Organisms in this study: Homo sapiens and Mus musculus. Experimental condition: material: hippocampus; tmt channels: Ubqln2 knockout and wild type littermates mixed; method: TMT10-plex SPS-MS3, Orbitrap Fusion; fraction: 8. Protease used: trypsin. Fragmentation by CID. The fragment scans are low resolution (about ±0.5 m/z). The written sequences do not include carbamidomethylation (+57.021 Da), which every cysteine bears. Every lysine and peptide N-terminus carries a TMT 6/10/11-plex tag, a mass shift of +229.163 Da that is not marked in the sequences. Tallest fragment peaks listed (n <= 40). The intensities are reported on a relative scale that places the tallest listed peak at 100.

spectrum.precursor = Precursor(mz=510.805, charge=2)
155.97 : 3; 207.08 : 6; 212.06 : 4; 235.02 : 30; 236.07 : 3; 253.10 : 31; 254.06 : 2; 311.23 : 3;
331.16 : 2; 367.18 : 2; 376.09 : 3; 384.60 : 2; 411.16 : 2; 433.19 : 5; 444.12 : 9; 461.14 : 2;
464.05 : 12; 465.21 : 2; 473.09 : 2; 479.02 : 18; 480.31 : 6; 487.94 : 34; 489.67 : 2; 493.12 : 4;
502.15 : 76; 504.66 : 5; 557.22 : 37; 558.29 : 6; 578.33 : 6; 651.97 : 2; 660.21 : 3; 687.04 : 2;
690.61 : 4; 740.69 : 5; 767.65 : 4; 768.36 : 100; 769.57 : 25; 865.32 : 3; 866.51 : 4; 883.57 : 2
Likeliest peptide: TILPNPH (confidence 0.99)
PTMs: only the fixed ones | Molecular formula: C44[13C]4H78N11[15N]O12 | Backbone bonds with an ion: 6 of 6 | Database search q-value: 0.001 | Residues the ladder does not order: none
Labelled peaks:
155.97 : 3 (y1); 207.08 : 6 (unassigned); 212.06 : 4 (unassigned); 235.02 : 30 (y2-H2O); 236.07 : 3 (unassigned); 253.10 : 31 (y2); 254.06 : 2 (unassigned); 311.23 : 3 (unassigned);
331.16 : 2 (b1); 367.18 : 2 (y3); 376.09 : 3 (unassigned); 384.60 : 2 (unassigned); 411.16 : 2 (unassigned); 433.19 : 5 (unassigned); 444.12 : 9 (b2); 461.14 : 2 (unassigned);
464.05 : 12 (y4); 465.21 : 2 (y4 iso1); 473.09 : 2 (unassigned); 479.02 : 18 (unassigned); 480.31 : 6 (unassigned); 487.94 : 34 (unassigned); 489.67 : 2 (unassigned); 493.12 : 4 (unassigned);
502.15 : 76 (precursor-H2O++); 504.66 : 5 (unassigned); 557.22 : 37 (b3); 558.29 : 6 (b3 iso1); 578.33 : 6 (unassigned); 651.97 : 2 (unassigned); 660.21 : 3 (unassigned); 687.04 : 2 (unassigned);
690.61 : 4 (unassigned); 740.69 : 5 (unassigned); 767.65 : 4 (unassigned); 768.36 : 100 (b5); 769.57 : 25 (unassigned); 865.32 : 3 (b6); 866.51 : 4 (unassigned); 883.57 : 2 (unassigned)